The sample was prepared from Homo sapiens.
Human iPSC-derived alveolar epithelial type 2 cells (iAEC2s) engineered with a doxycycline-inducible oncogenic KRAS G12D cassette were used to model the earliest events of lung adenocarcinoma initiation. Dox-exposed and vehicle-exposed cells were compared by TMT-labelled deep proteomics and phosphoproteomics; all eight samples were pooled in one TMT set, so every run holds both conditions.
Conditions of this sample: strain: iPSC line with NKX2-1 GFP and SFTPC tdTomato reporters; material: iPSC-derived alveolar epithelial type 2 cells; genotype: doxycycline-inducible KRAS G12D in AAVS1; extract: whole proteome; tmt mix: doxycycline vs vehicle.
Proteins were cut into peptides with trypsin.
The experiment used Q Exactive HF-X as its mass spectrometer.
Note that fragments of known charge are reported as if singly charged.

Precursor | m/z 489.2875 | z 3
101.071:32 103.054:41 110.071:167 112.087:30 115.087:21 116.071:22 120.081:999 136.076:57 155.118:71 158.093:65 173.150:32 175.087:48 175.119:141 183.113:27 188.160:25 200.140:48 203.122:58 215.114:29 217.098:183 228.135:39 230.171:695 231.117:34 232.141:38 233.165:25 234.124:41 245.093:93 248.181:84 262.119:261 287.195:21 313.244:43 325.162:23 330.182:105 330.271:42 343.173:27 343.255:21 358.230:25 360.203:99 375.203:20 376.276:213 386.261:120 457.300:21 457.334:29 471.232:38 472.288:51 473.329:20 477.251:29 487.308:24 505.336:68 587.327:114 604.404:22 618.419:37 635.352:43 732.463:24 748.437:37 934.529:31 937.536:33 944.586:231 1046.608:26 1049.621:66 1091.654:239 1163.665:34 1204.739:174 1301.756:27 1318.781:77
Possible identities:
#1 FNLFK[+229.1629]VQQGR: confident, 99%
Modifications: a TMT 6/10/11-plex tag on K5
Molecular formula: C65[13C]4H109N18[15N]O16
Share of listed intensity explained: 66%
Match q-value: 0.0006
Taxon: Homo sapiens
Peak identities: 101.071 Q immonium | 112.087 R-17 immonium | 120.081 F immonium | 158.093 y1-17 | 175.119 y1 | 200.140 NL-28 internal | 215.114 y2-17 | 228.135 NL internal | 230.171 cleaved tag | 232.141 y2 | 234.124 a2 | 245.093 b2-17 | 262.119 b2 | 343.173 y3-17 | 360.203 y3 | 375.203 b3 | 457.334 K[+229.1629]V internal | 471.232 y4-17 | 505.336 FK[+229.1629] internal | 587.327 y5 | 604.404 FK[+229.1629]V internal | 618.419 LFK[+229.1629] internal | 732.463 NLFK[+229.1629] internal | 944.586 y6 | 1091.654 y7 | 1204.739 y8 | 1301.756 y9-17 | 1318.781 y9